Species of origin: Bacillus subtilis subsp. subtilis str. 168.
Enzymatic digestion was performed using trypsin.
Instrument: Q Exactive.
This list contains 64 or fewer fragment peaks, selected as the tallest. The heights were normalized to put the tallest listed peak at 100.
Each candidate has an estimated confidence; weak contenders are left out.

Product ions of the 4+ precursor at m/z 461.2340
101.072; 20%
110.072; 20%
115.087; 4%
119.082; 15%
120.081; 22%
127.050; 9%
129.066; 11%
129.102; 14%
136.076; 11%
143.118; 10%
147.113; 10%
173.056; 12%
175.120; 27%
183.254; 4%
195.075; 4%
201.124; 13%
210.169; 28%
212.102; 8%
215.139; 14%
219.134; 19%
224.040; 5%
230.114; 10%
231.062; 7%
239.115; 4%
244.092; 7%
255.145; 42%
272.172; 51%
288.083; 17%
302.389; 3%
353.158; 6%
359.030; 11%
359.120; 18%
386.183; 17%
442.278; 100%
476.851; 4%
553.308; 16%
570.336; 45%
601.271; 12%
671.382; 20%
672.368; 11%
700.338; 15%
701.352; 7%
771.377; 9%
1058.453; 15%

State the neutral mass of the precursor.
1840.907 Da = 4 × (m/z − 1.00728).

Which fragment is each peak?
101.072 → immonium Q
110.072 → immonium H
120.081 → immonium F
129.066 → int(AG)
173.056 → int(GD)
175.120 → y1
212.102 → int(TQ-H2O)
215.139 → int(IT)
230.114 → int(TQ)
231.062 → int(DD)
239.115 → int(HT)
244.092 → int(AGD)
255.145 → y2-NH3
272.172 → y2
288.083 → int(GDD)
353.158 → int(HTGG)
359.120 → int(AGDD)
386.183 → b3
442.278 → y4
553.308 → y5-NH3
570.336 → y5
601.271 → b6
671.382 → y6
700.338 → b7
771.377 → b8
1058.453 → b11

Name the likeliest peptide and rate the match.
* TFHTGGVAGDDITQGLPR - 99%

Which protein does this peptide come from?
DNA-directed RNA polymerase subunit beta' (rpoC, P37871), residues 938 to 955.